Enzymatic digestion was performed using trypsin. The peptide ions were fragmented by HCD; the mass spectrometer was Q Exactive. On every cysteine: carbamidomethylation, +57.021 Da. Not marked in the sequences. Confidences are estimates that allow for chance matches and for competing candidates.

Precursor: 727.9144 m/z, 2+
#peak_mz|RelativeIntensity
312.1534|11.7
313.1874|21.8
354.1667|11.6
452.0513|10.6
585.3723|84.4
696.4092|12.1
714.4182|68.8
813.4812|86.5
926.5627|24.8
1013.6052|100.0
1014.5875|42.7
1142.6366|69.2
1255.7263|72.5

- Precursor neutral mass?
  1453.814 Da = 2 × (m/z − 1.00728).

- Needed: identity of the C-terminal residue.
  R, that is, arginine.

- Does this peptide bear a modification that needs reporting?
  No.

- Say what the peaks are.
  313.1874: b3, 585.3723: y5, 696.4092: y6-H2O, 714.4182: y6, 813.4812: y7, 926.5627: y8, 1013.6052: y9, 1142.6366: y10, 1255.7263: y11

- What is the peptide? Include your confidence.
  AQLESLVEPLISR - 99%

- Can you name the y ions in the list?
  y5, y6, y7, y8, y9, y10 and y11.

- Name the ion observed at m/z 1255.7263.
  The peak at m/z 1255.7263 comes from y11, that is, the last 11 residues (LESLVEPLISR), charge 1+.

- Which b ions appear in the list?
  b3.

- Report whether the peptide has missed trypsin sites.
  The peptide contains none.